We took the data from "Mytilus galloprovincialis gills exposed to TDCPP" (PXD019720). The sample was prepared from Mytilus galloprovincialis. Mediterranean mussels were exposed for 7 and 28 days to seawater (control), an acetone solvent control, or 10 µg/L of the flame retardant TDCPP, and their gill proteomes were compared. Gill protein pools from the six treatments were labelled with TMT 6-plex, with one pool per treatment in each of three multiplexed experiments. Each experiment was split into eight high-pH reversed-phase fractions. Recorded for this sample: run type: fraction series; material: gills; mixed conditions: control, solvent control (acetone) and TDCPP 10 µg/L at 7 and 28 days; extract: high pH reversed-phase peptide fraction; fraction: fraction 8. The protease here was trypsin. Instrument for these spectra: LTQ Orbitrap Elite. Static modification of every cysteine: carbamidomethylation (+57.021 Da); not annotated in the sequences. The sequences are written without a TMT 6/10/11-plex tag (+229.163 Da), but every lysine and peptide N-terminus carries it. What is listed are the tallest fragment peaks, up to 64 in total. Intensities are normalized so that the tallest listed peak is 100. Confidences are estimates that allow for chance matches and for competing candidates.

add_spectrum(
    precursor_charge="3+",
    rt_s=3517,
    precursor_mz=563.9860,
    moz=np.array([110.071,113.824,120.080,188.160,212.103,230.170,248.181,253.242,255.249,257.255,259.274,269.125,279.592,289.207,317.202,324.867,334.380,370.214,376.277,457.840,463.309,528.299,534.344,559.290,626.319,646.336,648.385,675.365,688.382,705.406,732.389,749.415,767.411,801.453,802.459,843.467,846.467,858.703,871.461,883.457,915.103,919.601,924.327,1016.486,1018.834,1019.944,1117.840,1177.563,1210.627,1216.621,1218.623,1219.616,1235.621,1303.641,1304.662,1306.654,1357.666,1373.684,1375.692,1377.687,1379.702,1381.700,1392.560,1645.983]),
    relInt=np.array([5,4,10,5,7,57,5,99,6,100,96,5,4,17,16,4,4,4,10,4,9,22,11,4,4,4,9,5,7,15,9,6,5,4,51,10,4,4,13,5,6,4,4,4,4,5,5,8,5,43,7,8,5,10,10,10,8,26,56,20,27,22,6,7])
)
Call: SPNFGRPGNASK (99%)
Chemical formula: C68[13C]8H122N20[15N]2O21; Explained intensity: 28%; Bonds covered: 10 of 11; Observed mass: 1688.936 Da; Order not fixed by the main ion series: P2-N3
Annotated peaks: 120.080 (imm(F)) | 230.170 (cleaved tag) | 269.125 (int. PGN) | 289.207 (a1) | 317.202 (b1) | 376.277 (y1) | 463.309 (y2) | 528.299 (b3) | 534.344 (y3) | 648.385 (y4) | 675.365 (b4) | 688.382 (y5-NH3) | 705.406 (y5) | 732.389 (b5) | 802.459 (y6) | 871.461 (b6-NH3) | 1210.627 (b10-NH3)